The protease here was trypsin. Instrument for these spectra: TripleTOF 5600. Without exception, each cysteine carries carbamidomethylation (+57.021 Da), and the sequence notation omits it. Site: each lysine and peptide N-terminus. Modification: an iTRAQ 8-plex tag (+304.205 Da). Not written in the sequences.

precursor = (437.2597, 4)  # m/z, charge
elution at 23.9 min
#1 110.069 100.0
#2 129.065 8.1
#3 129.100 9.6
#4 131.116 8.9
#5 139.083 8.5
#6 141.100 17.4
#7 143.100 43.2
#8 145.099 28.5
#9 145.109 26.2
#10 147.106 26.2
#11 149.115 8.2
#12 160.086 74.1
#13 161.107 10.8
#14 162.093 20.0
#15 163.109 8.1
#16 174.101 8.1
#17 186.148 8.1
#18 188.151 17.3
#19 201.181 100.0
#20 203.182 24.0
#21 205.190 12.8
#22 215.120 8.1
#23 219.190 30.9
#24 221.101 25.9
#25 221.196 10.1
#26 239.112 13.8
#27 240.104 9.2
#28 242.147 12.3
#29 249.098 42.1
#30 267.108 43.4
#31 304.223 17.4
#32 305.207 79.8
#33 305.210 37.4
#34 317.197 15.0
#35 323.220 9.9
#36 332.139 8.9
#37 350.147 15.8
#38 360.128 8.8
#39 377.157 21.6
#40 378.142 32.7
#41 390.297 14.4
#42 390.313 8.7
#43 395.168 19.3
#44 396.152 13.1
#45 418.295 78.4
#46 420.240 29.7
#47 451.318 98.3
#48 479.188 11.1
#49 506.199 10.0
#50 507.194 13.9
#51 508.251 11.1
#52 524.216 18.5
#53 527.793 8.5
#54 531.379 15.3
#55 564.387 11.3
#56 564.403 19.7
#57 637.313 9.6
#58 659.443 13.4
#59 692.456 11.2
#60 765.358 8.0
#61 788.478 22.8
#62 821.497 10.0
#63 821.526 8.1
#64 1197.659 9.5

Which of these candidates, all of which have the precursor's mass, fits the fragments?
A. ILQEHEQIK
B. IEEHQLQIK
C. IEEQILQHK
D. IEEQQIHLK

Option A. b and y ions that find a matching peak: 9 for A, 5 for B, 2 for C and 3 for D.

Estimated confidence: 0.99
Peak identities:
451.32,y1
564.40,y2
692.46,y3
821.50,y4
418.30,b1
531.38,b2
659.44,b3
788.48,b4
527.79,b6^2
1197.66,y7-18
390.30,a1
377.16,int(QEH-18)
378.14,int(EHE-18)
395.17,int(QEH)
396.15,int(EHE)
508.25,int(LQEH)
110.07,imm H
305.21,tag ion